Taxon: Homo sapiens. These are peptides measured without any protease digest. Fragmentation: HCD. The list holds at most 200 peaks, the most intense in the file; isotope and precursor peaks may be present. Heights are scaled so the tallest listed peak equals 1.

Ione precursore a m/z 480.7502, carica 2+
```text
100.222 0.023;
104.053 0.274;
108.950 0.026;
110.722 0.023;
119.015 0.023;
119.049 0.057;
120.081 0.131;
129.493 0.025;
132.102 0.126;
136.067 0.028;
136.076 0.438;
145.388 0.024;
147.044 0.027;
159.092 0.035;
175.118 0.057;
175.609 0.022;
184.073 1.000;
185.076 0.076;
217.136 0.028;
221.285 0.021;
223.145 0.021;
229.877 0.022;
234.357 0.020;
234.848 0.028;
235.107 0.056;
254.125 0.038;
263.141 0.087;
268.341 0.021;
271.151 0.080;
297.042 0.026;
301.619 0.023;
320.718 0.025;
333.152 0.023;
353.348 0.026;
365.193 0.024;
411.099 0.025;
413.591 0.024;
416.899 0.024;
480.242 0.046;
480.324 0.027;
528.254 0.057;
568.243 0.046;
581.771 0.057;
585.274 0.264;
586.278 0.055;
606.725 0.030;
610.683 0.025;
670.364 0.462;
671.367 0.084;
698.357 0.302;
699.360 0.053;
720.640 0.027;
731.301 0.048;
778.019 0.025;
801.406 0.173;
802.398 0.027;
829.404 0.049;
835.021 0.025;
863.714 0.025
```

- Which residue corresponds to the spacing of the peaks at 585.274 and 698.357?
  The gap equals 113.083 and corresponds to leucine or isoleucine (L/I), which has a residue mass of 113.084.

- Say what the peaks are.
  132.102 (y1+ +I), 263.141 (y2+ +M), 271.151 (b2+ +NR), 528.254 (b4+ +QE), 585.274 (b5+ +G), 698.357 (b6+ +L), 829.404 (b7+ +M), 254.125 (b2-NH3+), 568.243 (b5-NH3+), 670.364 (a6+), 801.406 (a7+), 104.053 (imm M), 586.278 (b5+ isotope), 671.367 (a6+ isotope), 699.360 (b6+ isotope)

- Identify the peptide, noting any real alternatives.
  NRQEGLMI
ID confidence: 99%
Not ruled out: none found

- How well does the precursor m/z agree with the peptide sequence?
  From the calculated m/z, 480.7502, an error of 0.0 ppm follows.

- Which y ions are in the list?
  y1 and y2.

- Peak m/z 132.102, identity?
  m/z 132.102 is identified as y1+, representing the last residue (I), charge 1+.

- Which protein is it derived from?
  Pleckstrin (PLEK, P08567), residues 173 to 180.